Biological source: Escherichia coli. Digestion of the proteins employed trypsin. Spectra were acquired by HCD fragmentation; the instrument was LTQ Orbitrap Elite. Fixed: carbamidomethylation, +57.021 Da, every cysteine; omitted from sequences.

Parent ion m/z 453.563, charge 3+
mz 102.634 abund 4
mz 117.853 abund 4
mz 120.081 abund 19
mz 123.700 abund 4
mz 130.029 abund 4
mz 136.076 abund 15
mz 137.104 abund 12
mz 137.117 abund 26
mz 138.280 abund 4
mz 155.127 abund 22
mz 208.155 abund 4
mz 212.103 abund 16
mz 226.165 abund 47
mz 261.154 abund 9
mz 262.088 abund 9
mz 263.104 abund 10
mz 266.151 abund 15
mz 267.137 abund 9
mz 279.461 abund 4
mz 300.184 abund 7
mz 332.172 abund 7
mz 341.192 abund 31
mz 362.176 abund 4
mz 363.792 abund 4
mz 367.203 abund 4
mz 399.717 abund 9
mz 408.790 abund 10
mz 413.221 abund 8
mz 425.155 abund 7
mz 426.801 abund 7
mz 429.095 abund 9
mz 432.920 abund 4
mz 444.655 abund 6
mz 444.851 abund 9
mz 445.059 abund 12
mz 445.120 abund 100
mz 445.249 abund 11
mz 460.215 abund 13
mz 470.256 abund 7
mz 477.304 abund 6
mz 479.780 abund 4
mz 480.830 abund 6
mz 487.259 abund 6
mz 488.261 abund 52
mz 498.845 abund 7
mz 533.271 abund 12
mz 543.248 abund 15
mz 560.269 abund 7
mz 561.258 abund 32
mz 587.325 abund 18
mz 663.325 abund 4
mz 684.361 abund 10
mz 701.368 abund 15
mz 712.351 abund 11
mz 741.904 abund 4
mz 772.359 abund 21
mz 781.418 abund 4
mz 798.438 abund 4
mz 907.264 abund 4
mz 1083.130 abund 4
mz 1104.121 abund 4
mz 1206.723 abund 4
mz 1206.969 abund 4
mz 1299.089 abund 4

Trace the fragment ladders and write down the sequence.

The precursor ion at m/z 453.563 carries charge 3+, so its neutral mass is 1357.667 Da.

y series read C-terminus first; origin at water plus a proton (19.018):
y1 155.127: +136.109 = K(+8.01)
y2 226.165: +71.038 = A
y3 341.192: +115.027 = D
y4 488.261: +147.069 = F
y5 587.325: +99.064 = V
y6 701.368: +114.043 = N
y7 798.438: +97.070 = P
Last y ion to whole peptide (MH+): 560.24 = unidentified residues

With a proton (1.007) as the starting point, the b ladder from the N-terminus reads:
b2 300.184: +299.177 = a gap that fits L/I + W (order open)
b3 460.215: +160.031 = C(+57.02)
b4 561.258: +101.043 = T
b6 772.359: +211.101 = a gap that fits N + P (order open)

Combined: <299.177>CTPNVFDAK(+8.01). These steps give only the mass of each gap.

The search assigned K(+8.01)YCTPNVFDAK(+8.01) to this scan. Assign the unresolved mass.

The gap of 299.177 is K(+8.01)Y, calculated 299.172.
Calculated mass 1357.667 Da; observed 1357.667 Da.

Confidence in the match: 99%
Marked peaks: y1 +K(+8.01) = 155.127, y2 +A = 226.165, y3 +D = 341.192, y4 +F = 488.261, y5 +V = 587.325, y6 +N = 701.368, y7 +P = 798.438, y7^2+ = 399.717, b2 +K(+8.01)Y = 300.184, b3 +C = 460.215, b4 +T = 561.258, b6 +PN = 772.359, y1-18 = 137.117, y2-18 = 208.155, y4-18 = 470.256, b4-18 = 543.248, internal-PN = 212.103, internal-CT = 262.088, internal-FD = 263.104, imm(F) = 120.081, imm(Y) = 136.076